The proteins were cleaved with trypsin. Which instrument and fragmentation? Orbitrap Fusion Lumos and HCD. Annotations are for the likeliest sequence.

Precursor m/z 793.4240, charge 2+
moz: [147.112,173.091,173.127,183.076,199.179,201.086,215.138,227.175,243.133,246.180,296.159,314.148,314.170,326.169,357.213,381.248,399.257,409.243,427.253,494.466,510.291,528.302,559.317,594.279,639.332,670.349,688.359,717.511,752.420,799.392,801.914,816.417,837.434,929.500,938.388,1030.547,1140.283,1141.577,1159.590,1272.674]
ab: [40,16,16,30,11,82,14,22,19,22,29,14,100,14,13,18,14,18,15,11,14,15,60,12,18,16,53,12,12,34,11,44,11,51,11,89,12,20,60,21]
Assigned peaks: 147.112 y1 | 246.180 y2 | 559.317 y5 | 688.359 y6 | 816.417 y7 | 929.500 y8 | 1030.547 y9 | 1159.590 y10 | 1272.674 y11 | 201.086 b2 | 314.170 b3 | 427.253 b4 | 357.213 y3-NH3 | 670.349 y6-H2O | 799.392 y7-NH3 | 1141.577 y10-H2O | 183.076 b2-H2O | 296.159 b3-H2O | 409.243 b4-H2O | 639.332 b6-H2O | 752.420 b7-H2O | 173.091 a2 | 399.257 a4 | 199.179 LL-CO internal | 215.138 TL internal | 227.175 LL internal | 243.133 LE internal
Ranking:
1. EALLETLQEGQQVK, confident, 99%
Chemical formula: C68H116N18O25; Mass error: -1.5 ppm; Matched intensity: 84%; Bonds covered: 10 of 13; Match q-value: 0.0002; Neutral mass: 1584.833 Da; Stretches of unproven order: E1-A2, G10-Q12